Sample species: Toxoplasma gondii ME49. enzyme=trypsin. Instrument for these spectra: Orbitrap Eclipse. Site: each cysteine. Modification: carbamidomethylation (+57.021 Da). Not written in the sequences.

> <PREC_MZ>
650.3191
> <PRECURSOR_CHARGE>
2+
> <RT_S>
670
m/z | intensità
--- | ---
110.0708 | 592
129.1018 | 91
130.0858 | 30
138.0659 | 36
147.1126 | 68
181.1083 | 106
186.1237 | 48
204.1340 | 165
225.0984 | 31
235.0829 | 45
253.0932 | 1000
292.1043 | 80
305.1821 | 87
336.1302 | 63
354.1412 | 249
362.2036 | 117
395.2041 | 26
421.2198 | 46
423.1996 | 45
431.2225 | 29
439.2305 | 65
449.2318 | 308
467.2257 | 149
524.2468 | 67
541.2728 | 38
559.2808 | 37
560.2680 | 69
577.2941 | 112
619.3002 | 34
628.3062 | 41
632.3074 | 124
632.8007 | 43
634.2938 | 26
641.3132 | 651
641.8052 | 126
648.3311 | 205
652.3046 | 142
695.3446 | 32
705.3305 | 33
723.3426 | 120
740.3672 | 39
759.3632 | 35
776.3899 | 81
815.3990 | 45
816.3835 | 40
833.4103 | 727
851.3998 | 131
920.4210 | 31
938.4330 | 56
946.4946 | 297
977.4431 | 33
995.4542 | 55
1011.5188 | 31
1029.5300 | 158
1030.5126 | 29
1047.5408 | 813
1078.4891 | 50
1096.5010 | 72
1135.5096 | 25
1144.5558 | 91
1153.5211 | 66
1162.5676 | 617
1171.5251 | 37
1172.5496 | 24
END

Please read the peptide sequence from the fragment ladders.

Precursor m/z = 650.3191, charge = 2+, neutral mass = 1298.624 Da.

The y-ion series, read from the C-terminus, with a start of 19.018 (water plus a proton):
y1 147.1126: +128.0948 = K
y2 204.1340: +57.0214 = G
y3 305.1821: +101.0481 = T
y4 362.2036: +57.0215 = G
y5 449.2318: +87.0282 = S
y6 577.2941: +128.0623 = Q
y7 648.3311: +71.0370 = A
y8 776.3899: +128.0588 = Q
y9 833.4103: +57.0204 = G
y10 946.4946: +113.0843 = L/I
y11 1047.5408: +101.0462 = T
y12 1162.5676: +115.0268 = D
Difference between MH+ and the last y ion: 137.06 = H

Reading the b ions from the N-terminus, with a proton (1.007) as the start:
b2 253.0932: +252.0859 = maybe D + H; order not shown
b3 354.1412: +101.0480 = T
b4 467.2257: +113.0845 = L/I
b5 524.2468: +57.0211 = G
b6 652.3046: +128.0578 = Q
b7 723.3426: +71.0380 = A
b8 851.3998: +128.0572 = Q
b9 938.4330: +87.0332 = S
b10 995.4542: +57.0212 = G
b11 1096.5010: +101.0468 = T
b12 1153.5211: +57.0201 = G
Difference between MH+ less water and the last b ion: 128.10 = K

The sequence assigned to this spectrum is HDTIGQAQSGTGK, and its computed mass is 1298.621 Da. The mass differences alone cannot distinguish L from I.

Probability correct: 99%
What each peak is:
110.0708,immonium H
129.1018,y1-H2O
130.0858,y1-NH3
147.1126,y1
186.1237,y2-H2O
204.1340,y2
225.0984,a2
235.0829,b2-H2O
253.0932,b2
305.1821,y3
336.1302,b3-H2O
354.1412,b3
362.2036,y4
431.2225,y5-H2O
439.2305,a4
449.2318,y5
467.2257,b4
524.2468,b5
559.2808,y6-H2O
560.2680,y6-NH3
577.2941,y6
634.2938,b6-H2O
641.3132,precursor-H2O++
641.8052,precursor-NH3++
648.3311,y7
652.3046,b6
695.3446,a7
705.3305,b7-H2O
723.3426,b7
759.3632,y8-NH3
776.3899,y8
815.3990,y9-H2O
816.3835,y9-NH3
833.4103,y9
851.3998,b8
920.4210,b9-H2O
938.4330,b9
946.4946,y10
977.4431,b10-H2O
995.4542,b10
1029.5300,y11-H2O
1030.5126,y11-NH3
1047.5408,y11
1078.4891,b11-H2O
1096.5010,b11
1135.5096,b12-H2O
1144.5558,y12-H2O
1153.5211,b12
1162.5676,y12